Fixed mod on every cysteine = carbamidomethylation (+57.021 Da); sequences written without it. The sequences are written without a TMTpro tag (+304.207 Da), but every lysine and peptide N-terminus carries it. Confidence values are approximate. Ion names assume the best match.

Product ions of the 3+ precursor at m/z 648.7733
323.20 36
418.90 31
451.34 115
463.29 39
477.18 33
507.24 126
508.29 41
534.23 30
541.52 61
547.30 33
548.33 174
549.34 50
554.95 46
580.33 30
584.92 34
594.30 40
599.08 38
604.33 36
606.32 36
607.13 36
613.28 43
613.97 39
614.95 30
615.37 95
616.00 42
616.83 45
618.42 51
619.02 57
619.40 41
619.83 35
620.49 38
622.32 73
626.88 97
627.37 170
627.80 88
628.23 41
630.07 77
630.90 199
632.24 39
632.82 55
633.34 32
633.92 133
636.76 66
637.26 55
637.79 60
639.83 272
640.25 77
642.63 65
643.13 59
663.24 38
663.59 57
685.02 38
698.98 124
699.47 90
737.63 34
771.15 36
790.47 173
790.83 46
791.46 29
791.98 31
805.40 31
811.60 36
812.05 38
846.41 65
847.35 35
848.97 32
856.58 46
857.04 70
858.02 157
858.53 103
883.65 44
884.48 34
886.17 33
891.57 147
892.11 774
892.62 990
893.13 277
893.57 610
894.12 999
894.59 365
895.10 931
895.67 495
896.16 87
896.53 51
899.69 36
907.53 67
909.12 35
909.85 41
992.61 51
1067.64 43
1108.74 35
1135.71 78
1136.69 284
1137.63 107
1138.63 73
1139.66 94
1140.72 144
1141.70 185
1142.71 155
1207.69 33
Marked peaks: 451.34 y1 | 548.33 y2 | 1108.74 y5 | 1207.69 y6 | 737.63 b1 | 698.98 b5 2+ | 549.34 y2 isotope
Peptide matches:
- KVGKAPK - 90%
Monoisotopic mass: 1943.3038 Da
Share of listed intensity explained: 5%
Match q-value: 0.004
Source protein: Large ribosomal subunit protein eL34 (RPL34, P49207)
Species: Homo sapiens
Observed mass: 1943.298 Da
Order taken from the database: G3-A5

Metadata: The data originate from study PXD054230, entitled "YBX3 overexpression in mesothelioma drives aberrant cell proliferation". Sampled organism(s): Homo sapiens. The sample: material: cultured cells; mixed conditions: mesothelioma patient-derived cell lines 7T, 8T, 13T and healthy primary control cells. The peptides come from proteins digested with trypsin. Instrument: Orbitrap Fusion Lumos (fragmentation by CID). Fragment m/z values are accurate only to about 0.5.